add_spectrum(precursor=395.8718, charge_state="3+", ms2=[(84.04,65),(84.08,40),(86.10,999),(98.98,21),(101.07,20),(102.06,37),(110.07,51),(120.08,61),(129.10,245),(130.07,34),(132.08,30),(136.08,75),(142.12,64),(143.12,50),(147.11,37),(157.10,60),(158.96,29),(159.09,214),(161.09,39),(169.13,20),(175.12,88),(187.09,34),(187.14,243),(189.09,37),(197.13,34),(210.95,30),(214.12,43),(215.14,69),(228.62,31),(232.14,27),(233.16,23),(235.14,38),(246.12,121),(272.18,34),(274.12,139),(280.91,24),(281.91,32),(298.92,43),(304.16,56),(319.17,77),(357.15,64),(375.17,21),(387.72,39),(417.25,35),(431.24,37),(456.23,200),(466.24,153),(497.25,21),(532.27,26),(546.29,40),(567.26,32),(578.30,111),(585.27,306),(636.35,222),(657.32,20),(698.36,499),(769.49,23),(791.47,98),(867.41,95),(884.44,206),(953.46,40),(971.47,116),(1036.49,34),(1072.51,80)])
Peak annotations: y1 175.12, y2 232.14, y3 319.17, y4 456.23, y4^2+ 228.62, y5 585.27, y6 698.36, y7 884.44, y8 971.47, y9 1072.51, b2 215.14, y5-18 567.26, y7-17 867.41, y8-18 953.46, b2-18 197.13, a2 187.14, int(TS-28) 161.09, int(TS) 189.09, int(SW-28) 246.12, int(SW) 274.12, int(TSW-18) 357.15, int(TSW) 375.17, imm(E-18) 84.04, imm(L/I) 86.10, imm(E) 102.06, imm(H) 110.07, imm(W) 159.09
Call: ITSWLEHSGR 99%
PTMs: none
Formula: C52H80N16O16
Precursor mass error: -0.2 ppm
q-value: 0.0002
Organism: Nitrososphaera viennensis
Stretches of unproven order: none

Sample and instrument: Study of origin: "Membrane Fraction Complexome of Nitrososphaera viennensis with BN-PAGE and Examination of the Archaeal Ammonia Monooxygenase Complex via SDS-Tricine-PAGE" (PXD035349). Taxon: Nitrososphaera viennensis EN76. Membrane fractions were isolated by ultracentrifugation, solubilised with DDM and separated by 3-12% BN-PAGE or 15% SDS-Tricine-PAGE. Gel bands were reduced, alkylated and digested with trypsin, chymotrypsin or GluC, then desalted on C18 StageTips. Analysis by nanoLC-MS/MS on a Q Exactive HF-X with HCD. Sample details: strain: EN76; material: membrane fraction; medium: freshwater medium with ammonium chloride and pyruvate; setting: continuous bioreactor culture; extract: n-dodecyl-beta-D-maltoside solubilised membrane proteins, gel bands. The proteins underwent trypsin digestion. The peak lists were processed by MaxQuant, which moves fragments of known charge to their 1+ m/z.